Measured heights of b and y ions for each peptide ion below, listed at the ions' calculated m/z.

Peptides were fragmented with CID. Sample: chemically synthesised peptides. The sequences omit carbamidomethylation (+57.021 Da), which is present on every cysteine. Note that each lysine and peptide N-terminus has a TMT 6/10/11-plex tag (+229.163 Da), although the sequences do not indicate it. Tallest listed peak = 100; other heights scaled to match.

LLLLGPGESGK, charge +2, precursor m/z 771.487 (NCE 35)
343.254 19 b1
376.276 3 y1
433.297 6 y2
456.338 35 b2
520.329 22 y3
569.422 61 b3
649.372 3 y4
682.506 72 b4
706.393 5 y5
739.528 41 b5
803.446 49 y6
860.468 100 y7
893.602 3 b7
973.552 45 y8
1022.645 10 b8
1086.636 26 y9
1109.677 3 b9
1166.698 1 b10
1199.720 18 y10

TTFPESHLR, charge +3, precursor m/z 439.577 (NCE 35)
175.119 3 y1
213.135 5 y3++
256.651 14 y4++
288.203 9 y2
369.698 100 y6++
425.262 15 y3
432.266 24 b2
493.756 2 y8++
512.294 38 y4
515.264 5 b7++
571.806 3 b8++
579.334 85 b3
641.337 16 y5
738.389 22 y6
805.429 8 b5
892.461 2 b6

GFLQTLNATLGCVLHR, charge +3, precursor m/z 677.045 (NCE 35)
287.192 4 b1
312.178 18 y2
342.684 2 y5++
371.195 18 y6++
425.262 17 y3
427.737 7 y7++
434.260 14 b2
478.261 14 y8++
513.779 9 y9++
524.330 15 y4
547.344 36 b3
570.801 24 y10++
627.343 33 y11++
675.403 1 b4
684.361 14 y5
741.382 100 y6
776.450 33 b5
854.466 43 y7
871.972 4 y15++
889.534 31 b6
928.009 39 b15++
955.514 32 y8
1003.577 9 b7
1026.551 11 y9
1074.615 11 b8
1140.594 19 y10
1175.662 5 b9
1288.746 3 b10
1345.768 2 b11
1354.726 1 y12
1717.951 1 b14

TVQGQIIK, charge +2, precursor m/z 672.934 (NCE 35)
331.218 44 b1
376.276 86 y1
430.286 44 b2
489.360 68 y2
558.345 60 b3
602.444 44 y3
615.366 19 b4
730.502 17 y4
743.425 70 b5
787.524 100 y5
856.509 82 b6
915.582 69 y6
969.593 76 b7
1014.651 56 y7

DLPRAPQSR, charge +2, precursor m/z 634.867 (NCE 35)
345.197 13 b1
406.230 3 y7++
458.281 6 b2
462.772 100 y8++
487.262 3 y4
504.295 1 b7++
547.811 5 b8++
555.334 4 b3
558.299 6 y5
711.435 3 b4
782.472 2 b5
811.453 3 y7
924.537 7 y8
1094.616 3 b8

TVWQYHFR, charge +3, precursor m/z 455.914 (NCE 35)
175.119 11 y1
230.127 21 y3++
311.658 24 y4++
322.187 40 y2
331.218 9 b1
375.688 12 y5++
430.286 88 b2
459.246 3 y3
468.727 5 y6++
518.262 3 y7++
522.777 20 b6++
596.311 9 b7++
616.366 44 b3
622.310 100 y4
744.424 40 b4
750.368 19 y5
907.488 10 b5